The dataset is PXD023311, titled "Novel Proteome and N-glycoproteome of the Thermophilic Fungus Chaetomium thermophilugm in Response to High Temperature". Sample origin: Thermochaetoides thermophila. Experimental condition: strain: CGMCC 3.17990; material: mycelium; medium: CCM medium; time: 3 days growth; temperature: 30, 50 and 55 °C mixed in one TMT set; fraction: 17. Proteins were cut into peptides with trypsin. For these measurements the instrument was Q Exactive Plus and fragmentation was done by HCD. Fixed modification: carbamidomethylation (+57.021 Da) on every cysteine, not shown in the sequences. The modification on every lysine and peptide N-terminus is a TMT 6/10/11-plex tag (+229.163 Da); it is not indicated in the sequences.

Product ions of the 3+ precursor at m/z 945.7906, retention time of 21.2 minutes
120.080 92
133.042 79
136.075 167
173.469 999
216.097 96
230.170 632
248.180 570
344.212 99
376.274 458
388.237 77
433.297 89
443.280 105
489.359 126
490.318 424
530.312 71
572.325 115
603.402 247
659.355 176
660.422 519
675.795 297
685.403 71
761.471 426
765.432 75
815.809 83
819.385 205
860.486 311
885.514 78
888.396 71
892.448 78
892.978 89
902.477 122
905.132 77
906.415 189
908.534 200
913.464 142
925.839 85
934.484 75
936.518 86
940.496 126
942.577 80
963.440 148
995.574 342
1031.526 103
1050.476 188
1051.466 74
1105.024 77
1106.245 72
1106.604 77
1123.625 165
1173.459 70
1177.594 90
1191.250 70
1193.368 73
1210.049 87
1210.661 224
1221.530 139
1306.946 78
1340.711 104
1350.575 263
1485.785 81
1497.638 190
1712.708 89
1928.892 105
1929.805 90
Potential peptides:
  AQTECSGSGNEFQSQSFTGLNK | 0.99
PTMs: only the fixed ones | Calculated mass: 2834.3547 Da | Mass error: -1.7 ppm | Explained intensity: 51% | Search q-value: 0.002 | Protein match: Uncharacterized protein (CTHT_0015440, G0S1Z9) | Position in protein: 872-893 | Observed mass: 2834.350 Da | Cleavage: one end was not made by the enzyme
Ions assigned: 376.274 [y1+], 490.318 [y2+], 603.402 [y3+], 660.422 [y4+], 761.471 [y5+], 908.534 [y6+], 995.574 [y7+], 1123.625 [y8+], 1210.661 [y9+], 1485.785 [y11+], 530.312 [b3+], 659.355 [b4+], 819.385 [b5+], 906.415 [b6+], 963.440 [b7+], 1050.476 [b8+], 1221.530 [b10+], 1350.575 [b11+], 1497.638 [b12+], 1106.604 [y8-NH3+], 888.396 [b6-H2O+], 216.097 [QS internal], 120.080 [F immonium], 133.042 [C(cam) immonium], 230.170 [whole tag]